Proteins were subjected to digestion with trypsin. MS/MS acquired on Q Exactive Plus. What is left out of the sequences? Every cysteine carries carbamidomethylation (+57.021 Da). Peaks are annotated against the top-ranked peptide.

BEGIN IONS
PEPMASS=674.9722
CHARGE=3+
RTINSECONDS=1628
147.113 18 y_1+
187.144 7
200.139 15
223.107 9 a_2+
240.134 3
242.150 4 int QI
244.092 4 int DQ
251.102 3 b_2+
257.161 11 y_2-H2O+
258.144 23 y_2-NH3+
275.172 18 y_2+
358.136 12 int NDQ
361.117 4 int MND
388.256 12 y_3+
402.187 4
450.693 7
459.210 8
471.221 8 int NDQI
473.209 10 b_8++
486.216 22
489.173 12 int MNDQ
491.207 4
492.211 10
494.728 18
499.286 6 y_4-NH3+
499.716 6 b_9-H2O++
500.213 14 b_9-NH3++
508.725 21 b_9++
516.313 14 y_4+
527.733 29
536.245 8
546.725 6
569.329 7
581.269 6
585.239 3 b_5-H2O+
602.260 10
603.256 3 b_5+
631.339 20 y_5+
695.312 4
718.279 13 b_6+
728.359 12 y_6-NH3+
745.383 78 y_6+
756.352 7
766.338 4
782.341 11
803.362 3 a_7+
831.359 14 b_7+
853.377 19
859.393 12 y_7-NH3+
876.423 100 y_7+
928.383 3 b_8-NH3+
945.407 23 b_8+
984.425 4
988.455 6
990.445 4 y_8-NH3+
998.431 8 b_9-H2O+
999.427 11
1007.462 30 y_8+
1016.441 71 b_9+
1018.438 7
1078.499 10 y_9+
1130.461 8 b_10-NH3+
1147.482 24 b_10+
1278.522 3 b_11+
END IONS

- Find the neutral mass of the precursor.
  Neutral mass: 2021.895 Da; formula: (m/z − 1.00728) × 3.

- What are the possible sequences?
  YSNTHDLNAMMNDQIQK
P(correct): 0.99
Competing matches: none

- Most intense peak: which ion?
  m/z 876.423, ion y_7+, the last 7 residues (MNDQIQK), charge 1+.

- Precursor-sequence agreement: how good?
  m/z calculated: 674.9718. Resulting error: +0.6 ppm.

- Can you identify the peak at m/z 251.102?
  The signal at m/z 251.102 corresponds to b_2+, namely the first 2 residues (YS), charge 1+.

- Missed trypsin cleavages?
  Zero.